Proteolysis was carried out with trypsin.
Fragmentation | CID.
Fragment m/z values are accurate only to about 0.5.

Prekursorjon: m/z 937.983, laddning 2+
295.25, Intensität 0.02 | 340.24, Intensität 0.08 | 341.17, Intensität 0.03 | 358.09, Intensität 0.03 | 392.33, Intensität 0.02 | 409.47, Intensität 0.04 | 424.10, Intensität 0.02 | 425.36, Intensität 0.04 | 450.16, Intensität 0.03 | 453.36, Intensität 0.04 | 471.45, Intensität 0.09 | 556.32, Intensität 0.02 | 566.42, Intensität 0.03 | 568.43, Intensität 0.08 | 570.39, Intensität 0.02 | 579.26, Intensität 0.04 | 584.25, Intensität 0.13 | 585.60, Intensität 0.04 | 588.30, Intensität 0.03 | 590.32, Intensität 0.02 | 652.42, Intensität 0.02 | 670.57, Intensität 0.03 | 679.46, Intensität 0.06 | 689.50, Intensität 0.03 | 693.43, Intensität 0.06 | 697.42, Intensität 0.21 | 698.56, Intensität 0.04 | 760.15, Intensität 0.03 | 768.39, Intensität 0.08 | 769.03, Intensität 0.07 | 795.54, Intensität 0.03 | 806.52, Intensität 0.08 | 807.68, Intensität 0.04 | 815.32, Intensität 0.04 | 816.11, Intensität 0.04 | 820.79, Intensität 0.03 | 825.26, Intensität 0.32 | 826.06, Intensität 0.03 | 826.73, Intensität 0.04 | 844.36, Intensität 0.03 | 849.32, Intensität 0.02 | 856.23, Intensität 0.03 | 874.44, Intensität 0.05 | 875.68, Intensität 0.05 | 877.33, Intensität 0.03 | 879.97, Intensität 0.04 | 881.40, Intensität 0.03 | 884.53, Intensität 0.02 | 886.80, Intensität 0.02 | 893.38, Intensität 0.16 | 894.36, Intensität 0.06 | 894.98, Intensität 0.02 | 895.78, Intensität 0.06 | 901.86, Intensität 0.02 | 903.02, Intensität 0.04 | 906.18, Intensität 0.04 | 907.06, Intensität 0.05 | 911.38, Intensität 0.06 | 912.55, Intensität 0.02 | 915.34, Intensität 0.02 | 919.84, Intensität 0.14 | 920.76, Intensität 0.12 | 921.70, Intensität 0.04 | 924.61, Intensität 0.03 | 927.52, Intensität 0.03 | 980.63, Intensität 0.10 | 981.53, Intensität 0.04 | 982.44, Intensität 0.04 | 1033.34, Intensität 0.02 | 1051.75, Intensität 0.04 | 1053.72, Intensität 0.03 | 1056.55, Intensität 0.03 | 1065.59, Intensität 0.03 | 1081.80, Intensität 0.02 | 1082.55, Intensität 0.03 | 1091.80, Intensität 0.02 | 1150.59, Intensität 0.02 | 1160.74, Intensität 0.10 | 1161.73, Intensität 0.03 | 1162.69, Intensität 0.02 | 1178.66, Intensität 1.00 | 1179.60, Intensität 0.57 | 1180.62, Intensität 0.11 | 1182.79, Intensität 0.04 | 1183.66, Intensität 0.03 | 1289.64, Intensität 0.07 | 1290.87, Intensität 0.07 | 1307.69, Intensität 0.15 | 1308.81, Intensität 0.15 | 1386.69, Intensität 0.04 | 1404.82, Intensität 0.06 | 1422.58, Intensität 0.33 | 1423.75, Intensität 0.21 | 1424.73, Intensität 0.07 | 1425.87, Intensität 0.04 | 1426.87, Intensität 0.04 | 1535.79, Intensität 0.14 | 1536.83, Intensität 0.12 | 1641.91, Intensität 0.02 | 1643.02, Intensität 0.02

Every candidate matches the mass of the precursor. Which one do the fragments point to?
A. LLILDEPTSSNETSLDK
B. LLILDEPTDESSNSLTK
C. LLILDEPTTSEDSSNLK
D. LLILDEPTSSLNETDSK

(D)

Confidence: very strong
Annotation:
m/z 1178.66: y11
m/z 1179.60: y11 iso1
m/z 1422.58: y13
m/z 825.26: y15++
m/z 1423.75: y13 iso1
m/z 697.42: b6
m/z 893.38: y8
m/z 1307.69: y12
m/z 1308.81: y12 iso1
m/z 1535.79: y14
m/z 1536.83: y14 iso1
m/z 1160.74: y11-H2O
m/z 980.63: y9
m/z 768.39: y14++
m/z 806.52: y7
m/z 568.43: b5
m/z 340.24: b3
m/z 1289.64: y12-H2O
m/z 894.36: y8 iso1
m/z 895.78: b8
m/z 679.46: b6-H2O
m/z 693.43: y6
m/z 425.36: a4
m/z 698.56: b6 iso1
m/z 1182.79: b11
m/z 981.53: y9 iso1
m/z 453.36: b4
m/z 807.68: y7 iso1
m/z 579.26: y5
m/z 1051.75: b10-H2O
m/z 450.16: y4
m/z 1183.66: b11 iso1
m/z 1641.91: b15
m/z 1643.02: b15 iso1